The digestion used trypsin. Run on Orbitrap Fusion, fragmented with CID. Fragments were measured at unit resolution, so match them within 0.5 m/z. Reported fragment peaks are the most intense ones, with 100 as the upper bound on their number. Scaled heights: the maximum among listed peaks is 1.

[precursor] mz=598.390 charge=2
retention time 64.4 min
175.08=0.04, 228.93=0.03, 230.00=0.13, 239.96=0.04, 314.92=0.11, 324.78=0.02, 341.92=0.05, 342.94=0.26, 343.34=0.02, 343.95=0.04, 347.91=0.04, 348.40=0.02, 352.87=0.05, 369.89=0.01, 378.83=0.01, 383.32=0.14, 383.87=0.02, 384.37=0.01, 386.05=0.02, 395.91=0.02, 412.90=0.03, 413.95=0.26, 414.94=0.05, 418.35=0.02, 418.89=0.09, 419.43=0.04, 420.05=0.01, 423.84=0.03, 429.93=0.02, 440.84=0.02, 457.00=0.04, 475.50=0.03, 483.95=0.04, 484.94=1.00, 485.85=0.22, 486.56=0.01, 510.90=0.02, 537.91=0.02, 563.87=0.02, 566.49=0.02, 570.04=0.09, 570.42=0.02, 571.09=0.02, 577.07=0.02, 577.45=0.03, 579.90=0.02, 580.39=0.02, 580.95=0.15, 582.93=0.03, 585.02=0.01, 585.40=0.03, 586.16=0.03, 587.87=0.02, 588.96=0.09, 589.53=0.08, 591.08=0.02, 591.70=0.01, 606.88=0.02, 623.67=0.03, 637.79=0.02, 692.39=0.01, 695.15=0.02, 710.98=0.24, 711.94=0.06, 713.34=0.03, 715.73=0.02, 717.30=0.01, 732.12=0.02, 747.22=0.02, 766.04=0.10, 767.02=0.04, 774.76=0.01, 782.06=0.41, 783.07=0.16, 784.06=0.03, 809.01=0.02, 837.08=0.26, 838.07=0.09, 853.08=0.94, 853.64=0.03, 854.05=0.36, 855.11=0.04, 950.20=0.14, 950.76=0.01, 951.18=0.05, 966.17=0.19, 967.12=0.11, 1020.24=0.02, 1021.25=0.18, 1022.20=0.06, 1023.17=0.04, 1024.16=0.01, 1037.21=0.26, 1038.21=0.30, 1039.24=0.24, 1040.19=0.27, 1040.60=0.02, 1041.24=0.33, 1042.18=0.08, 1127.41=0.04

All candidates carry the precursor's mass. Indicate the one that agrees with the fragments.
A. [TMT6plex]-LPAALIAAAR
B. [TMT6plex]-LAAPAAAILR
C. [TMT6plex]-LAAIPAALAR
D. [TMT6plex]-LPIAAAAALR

Answer: C
Ion types: b and y; matched: 9 for A, 8 for B, 13 for C and 9 for D.

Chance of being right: 0.98
Peak annotations:
314.92  a1
341.92  y3-NH3
342.94  b1
395.91  b2-H2O
412.90  y4-NH3
413.95  b2
414.94  b2 isotope
457.00  a3
483.95  y5-NH3
484.94  b3
485.85  b3 isotope
570.04  a4
580.95  y6-NH3 or b4-NH3
588.96  precursor-H2O^2
695.15  b5
710.98  y7
711.94  y7 isotope
766.04  b6
767.02  b6 isotope
782.06  y8
783.07  y8 isotope
837.08  b7
838.07  b7 isotope
853.08  y9
950.20  b8
1021.25  b9
1022.20  b9 isotope